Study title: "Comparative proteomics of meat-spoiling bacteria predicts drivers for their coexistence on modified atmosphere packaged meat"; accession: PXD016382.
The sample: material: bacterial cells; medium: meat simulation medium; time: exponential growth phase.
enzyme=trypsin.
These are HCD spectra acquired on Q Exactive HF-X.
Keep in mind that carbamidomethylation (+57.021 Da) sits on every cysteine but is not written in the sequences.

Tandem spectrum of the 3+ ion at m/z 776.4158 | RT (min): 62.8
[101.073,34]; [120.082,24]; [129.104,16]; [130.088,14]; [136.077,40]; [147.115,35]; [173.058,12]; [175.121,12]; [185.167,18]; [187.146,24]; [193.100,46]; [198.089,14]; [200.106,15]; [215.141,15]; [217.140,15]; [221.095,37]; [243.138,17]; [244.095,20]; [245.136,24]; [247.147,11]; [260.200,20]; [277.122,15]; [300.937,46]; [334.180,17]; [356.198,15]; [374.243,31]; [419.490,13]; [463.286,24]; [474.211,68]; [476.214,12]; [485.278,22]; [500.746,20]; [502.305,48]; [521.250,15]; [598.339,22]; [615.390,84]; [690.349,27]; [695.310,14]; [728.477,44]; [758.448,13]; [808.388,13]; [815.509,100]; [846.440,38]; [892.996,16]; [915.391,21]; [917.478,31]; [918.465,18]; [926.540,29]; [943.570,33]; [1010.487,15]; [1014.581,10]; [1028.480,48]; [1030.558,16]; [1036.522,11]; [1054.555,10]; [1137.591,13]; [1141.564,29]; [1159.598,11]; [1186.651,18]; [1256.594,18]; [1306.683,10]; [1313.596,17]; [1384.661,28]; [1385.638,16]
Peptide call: GYLEEGHELIDGAQSLIQNLK
Estimated confidence: very high
PTMs: none
Molecular formula: C102H163N27O35
Theoretical neutral mass: 2326.1805 Da
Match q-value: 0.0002
Order not fixed by the main ion series: G1-Y2, E4-E8, G12-A13
Peaks accounted for:
- imm. Q, 101.07
- y1-H2O, 129.10
- y1-NH3, 130.09
- imm. Y, 136.08
- y1, 147.12
- int DG, 173.06
- a2, 193.10
- int AQ, 200.11
- int LE-CO, 215.14
- b2, 221.10
- int LE, 243.14
- int DGA, 244.10
- y2, 260.20
- b3, 334.18
- int IQN, 356.20
- y3, 374.24
- y8-H2O++, 463.29
- y4-NH3, 485.28
- y4, 502.31
- y5, 615.39
- y6, 728.48
- y7, 815.51
- b8, 915.39
- y8-NH3, 926.54
- y8, 943.57
- b9, 1028.48
- b10, 1141.56
- y11, 1186.65
- b11, 1256.59
- b13, 1384.66